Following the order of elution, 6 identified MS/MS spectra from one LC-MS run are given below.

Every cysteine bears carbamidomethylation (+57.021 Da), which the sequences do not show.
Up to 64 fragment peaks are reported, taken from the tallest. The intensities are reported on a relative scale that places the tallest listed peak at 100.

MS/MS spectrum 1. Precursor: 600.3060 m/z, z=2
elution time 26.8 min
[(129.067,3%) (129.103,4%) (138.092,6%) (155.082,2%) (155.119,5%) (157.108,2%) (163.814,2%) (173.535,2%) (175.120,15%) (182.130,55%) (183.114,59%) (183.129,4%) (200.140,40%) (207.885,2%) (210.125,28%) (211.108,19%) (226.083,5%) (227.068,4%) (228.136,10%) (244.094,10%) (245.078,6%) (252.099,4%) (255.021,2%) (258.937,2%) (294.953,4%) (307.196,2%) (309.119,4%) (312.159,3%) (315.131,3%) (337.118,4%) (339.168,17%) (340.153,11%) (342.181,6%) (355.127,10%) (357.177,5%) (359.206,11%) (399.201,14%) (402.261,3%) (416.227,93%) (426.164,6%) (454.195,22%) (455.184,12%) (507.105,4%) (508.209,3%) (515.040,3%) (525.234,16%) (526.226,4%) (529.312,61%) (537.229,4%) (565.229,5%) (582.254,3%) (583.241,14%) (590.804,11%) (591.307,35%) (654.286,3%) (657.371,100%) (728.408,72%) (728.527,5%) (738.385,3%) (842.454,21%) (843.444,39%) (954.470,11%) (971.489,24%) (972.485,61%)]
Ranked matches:
1. QVEN[+0.9840]AGAIGPSR (99%)
Assigned peaks: 129.07 is internal AG | 155.08 is internal GP | 157.11 is y(1)-H2O | 175.12 is y(1) | 200.14 is a(2) | 210.13 is b(2)-H2O | 211.11 is b(2)-NH3 | 227.07 is internal EN[+0.9840]-H2O | 228.14 is b(2) | 244.09 is internal N[+0.9840]AG | 245.08 is internal EN[+0.9840] | 315.13 is internal N[+0.9840]AGA | 339.17 is b(3)-H2O | 340.15 is b(3)-NH3 | 342.18 is y(3)-NH3 | 357.18 is b(3) | 359.21 is y(3) | 399.20 is y(4)-NH3 | 416.23 is y(4) | 454.20 is b(4)-H2O | 455.18 is b(4)-NH3 | 525.23 is b(5)-H2O | 529.31 is y(5) | 582.25 is b(6)-H2O | 583.24 is b(6)-NH3 | 591.31 is parent-H2O 2+ | 657.37 is y(7) | 728.41 is y(8) | 843.44 is y(9) | 954.47 is y(10)-H2O | 972.49 is y(10)

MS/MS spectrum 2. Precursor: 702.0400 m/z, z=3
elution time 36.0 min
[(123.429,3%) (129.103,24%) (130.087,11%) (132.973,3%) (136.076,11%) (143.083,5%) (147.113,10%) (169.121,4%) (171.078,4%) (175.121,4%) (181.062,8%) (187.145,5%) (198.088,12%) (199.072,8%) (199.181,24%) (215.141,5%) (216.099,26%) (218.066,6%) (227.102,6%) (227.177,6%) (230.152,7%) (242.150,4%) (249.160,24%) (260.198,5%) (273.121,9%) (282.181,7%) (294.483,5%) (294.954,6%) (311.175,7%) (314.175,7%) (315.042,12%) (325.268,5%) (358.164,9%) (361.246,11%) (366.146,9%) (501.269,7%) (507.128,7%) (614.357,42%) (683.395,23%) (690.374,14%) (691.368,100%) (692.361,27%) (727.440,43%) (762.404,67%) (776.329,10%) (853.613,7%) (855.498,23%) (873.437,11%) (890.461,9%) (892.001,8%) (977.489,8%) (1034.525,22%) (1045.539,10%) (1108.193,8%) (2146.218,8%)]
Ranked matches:
1. KTAAELLQSQGSQAGGSQ[+0.9840]TLK (99%)
Assigned peaks: 129.10 is y(1)-H2O | 130.09 is y(1)-NH3 | 143.08 is internal AA | 147.11 is y(1) | 187.15 is internal TL-CO | 198.09 is internal QS-H2O | 199.18 is internal LL-CO | 215.14 is internal TL | 216.10 is internal QS | 227.18 is internal LL | 230.15 is b(2) | 242.15 is internal LQ | 260.20 is y(2) | 273.12 is internal SQG | 314.18 is internal AEL | 361.25 is y(3) | 501.27 is b(5) | 614.36 is b(6) | 691.37 is y(7) | 727.44 is b(7) | 762.40 is y(8) | 855.50 is b(8) | 873.44 is y(9)-NH3 | 890.46 is y(9) | 977.49 is y(10) | 1034.53 is y(11)

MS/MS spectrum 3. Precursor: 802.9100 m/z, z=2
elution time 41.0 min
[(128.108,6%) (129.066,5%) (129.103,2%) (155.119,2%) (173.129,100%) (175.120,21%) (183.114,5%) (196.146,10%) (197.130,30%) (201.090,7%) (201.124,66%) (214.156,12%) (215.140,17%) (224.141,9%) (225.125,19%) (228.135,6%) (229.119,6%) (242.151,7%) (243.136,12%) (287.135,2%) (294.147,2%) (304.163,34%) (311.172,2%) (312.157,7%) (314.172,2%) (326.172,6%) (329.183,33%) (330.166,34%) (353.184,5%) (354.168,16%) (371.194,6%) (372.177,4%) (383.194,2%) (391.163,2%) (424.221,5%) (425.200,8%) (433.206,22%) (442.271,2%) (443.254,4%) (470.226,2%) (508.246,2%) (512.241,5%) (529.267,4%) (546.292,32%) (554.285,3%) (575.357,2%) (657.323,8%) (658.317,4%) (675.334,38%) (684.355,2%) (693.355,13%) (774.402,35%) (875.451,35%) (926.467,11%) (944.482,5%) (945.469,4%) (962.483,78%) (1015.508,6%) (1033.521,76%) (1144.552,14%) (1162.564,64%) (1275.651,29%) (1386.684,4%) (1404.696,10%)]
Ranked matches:
1. TVQ[+0.9840]IEASTVEIEER (98%)
Assigned peaks: 173.13 is a(2) | 175.12 is y(1) | 183.11 is b(2)-H2O | 201.09 is internal EA | 201.12 is b(2) | 215.14 is internal Q[+0.9840]I-CO | 229.12 is internal VQ[+0.9840] | 243.14 is internal Q[+0.9840]I | 287.14 is y(2)-NH3 | 304.16 is y(2) | 312.16 is b(3)-H2O | 314.17 is internal IEA | 330.17 is b(3) | 354.17 is internal Q[+0.9840]IE-H2O | 372.18 is internal Q[+0.9840]IE | 433.21 is y(3) | 443.25 is b(4) | 529.27 is y(4)-NH3 | 546.29 is y(4) | 554.29 is b(5)-H2O | 657.32 is y(5)-H2O | 675.33 is y(5) | 774.40 is y(6) | 875.45 is y(7) | 944.48 is y(8)-H2O | 962.48 is y(8) | 1015.51 is y(9)-H2O | 1033.52 is y(9) | 1144.55 is y(10)-H2O | 1162.56 is y(10) | 1275.65 is y(11) | 1386.68 is y(12)-H2O | 1404.70 is y(12)

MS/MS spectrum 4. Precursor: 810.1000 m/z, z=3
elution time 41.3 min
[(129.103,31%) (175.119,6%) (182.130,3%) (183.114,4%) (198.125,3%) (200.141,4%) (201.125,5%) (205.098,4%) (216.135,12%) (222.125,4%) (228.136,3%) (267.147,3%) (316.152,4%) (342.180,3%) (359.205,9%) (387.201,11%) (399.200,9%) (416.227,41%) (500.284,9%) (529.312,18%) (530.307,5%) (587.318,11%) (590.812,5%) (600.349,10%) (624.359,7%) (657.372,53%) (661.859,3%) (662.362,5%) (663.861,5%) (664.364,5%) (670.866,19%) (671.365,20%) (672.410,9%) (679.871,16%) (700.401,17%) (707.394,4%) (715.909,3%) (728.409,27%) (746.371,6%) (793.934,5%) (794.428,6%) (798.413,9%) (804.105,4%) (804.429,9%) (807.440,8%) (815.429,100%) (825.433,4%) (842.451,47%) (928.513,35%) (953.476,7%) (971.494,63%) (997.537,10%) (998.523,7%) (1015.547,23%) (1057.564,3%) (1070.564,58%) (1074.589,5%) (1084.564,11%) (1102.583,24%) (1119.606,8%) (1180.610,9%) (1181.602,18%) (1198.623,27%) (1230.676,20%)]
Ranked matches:
1. RTELSIDISSKQVENAGAIGPSR (99%)
Assigned peaks: 175.12 is y(1) | 183.11 is internal LS-H2O | 198.13 is internal SK-H2O | 200.14 is internal QV-CO | 201.13 is internal LS | 216.14 is internal SK | 228.14 is internal QV | 316.15 is internal SID | 342.18 is y(3)-NH3 | 359.21 is y(3) | 387.20 is b(3) | 399.20 is y(4)-NH3 | 416.23 is y(4) | 500.28 is b(4) | 529.31 is y(5) | 587.32 is b(5) | 590.81 is y(12)-H2O 2+ | 600.35 is y(6) | 657.37 is y(7) | 663.86 is y(13) 2+ | 664.36 is y(13) 2+ M+1 | 670.87 is b(12)-H2O 2+ | 671.37 is b(12)-H2O 2+ M+1 | 672.41 is a(6) | 679.87 is b(12) 2+ | 700.40 is b(6) | 728.41 is y(8) | 793.93 is b(14) 2+ | 794.43 is b(14) 2+ M+1 | 804.11 is parent-H2O 3+ | 804.43 is parent-NH3 3+ | 807.44 is y(16) 2+ | 815.43 is b(7) | 842.45 is y(9) | 928.51 is b(8) | 953.48 is y(10)-H2O | 971.49 is y(10) | 997.54 is b(9)-H2O | 998.52 is b(9)-NH3 | 1015.55 is b(9) | 1070.56 is y(11) | 1074.59 is a(10) | 1084.56 is b(10)-H2O | 1102.58 is b(10) | 1180.61 is y(12)-H2O | 1181.60 is y(12)-NH3 | 1198.62 is y(12) | 1230.68 is b(11)

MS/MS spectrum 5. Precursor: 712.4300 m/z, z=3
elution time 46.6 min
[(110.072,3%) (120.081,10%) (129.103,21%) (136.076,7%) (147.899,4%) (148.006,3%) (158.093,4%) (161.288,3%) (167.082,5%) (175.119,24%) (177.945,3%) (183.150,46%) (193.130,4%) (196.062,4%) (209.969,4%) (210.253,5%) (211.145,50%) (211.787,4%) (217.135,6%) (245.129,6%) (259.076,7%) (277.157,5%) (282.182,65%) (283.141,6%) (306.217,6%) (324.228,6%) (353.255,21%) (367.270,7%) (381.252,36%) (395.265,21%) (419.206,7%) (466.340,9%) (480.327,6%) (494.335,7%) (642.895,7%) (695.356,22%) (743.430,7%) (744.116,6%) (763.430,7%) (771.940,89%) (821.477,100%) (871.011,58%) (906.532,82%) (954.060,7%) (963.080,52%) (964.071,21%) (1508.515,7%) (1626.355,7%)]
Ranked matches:
1. LPLAVVGSNTIIEVNGKRVR (90%)
Assigned peaks: 158.09 is y(1)-NH3 | 175.12 is y(1) | 183.15 is a(2) | 211.15 is b(2) | 282.18 is internal PLA | 306.22 is b(3)-H2O | 324.23 is b(3) | 367.27 is a(4) | 381.25 is internal PLAV | 395.27 is b(4) | 466.34 is a(5) | 494.34 is b(5) | 642.90 is y(11) 2+ | 743.43 is y(13) 2+ | 763.43 is y(14)-NH3 2+ | 771.94 is y(14) 2+ | 821.48 is y(15) 2+ | 871.01 is y(16) 2+ | 906.53 is y(17) 2+ | 954.06 is y(18)-H2O 2+ | 963.08 is y(18) 2+

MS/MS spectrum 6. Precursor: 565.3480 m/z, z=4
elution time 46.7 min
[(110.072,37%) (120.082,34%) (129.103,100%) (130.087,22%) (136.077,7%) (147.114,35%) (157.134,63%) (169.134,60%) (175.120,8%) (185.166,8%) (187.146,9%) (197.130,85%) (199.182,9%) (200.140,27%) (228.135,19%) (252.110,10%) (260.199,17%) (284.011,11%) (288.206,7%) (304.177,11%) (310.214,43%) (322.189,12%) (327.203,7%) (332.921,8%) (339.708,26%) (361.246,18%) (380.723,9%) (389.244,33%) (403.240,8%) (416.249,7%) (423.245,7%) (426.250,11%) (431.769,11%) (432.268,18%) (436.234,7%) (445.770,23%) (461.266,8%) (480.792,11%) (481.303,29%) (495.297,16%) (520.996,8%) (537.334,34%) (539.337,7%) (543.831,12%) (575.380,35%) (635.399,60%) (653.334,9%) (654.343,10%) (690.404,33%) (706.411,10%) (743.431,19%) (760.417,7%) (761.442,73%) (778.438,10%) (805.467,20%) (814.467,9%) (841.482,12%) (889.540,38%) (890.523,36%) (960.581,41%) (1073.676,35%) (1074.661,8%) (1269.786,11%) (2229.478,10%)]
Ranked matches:
1. AIHNKVNIVPVIAKADTLTLK (99%)
Assigned peaks: 110.07 is imm. H | 129.10 is y(1)-H2O | 130.09 is y(1)-NH3 | 147.11 is y(1) | 157.13 is a(2) | 169.13 is internal VP-CO | 197.13 is internal VP | 200.14 is internal AK | 228.14 is internal NI | 252.11 is internal HN | 260.20 is y(2) | 304.18 is b(3)-H2O | 310.21 is internal IVP | 322.19 is b(3) | 327.20 is internal VNI | 361.25 is y(3) | 436.23 is b(4) | 445.77 is b(8) 2+ | 480.79 is y(9) 2+ | 495.30 is b(9) 2+ | 537.33 is y(10) 2+ | 543.83 is b(10) 2+ | 575.38 is y(5) | 635.40 is y(12) 2+ | 690.40 is y(6) | 743.43 is y(7)-H2O | 760.42 is b(7)-NH3 | 761.44 is y(7) | 889.54 is y(8) | 890.52 is b(8) | 960.58 is y(9) | 1073.68 is y(10) | 1269.79 is y(12)

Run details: The biological source of the sample is Homo sapiens. For digestion, trypsin was used. For these spectra the fragmentation method was HCD.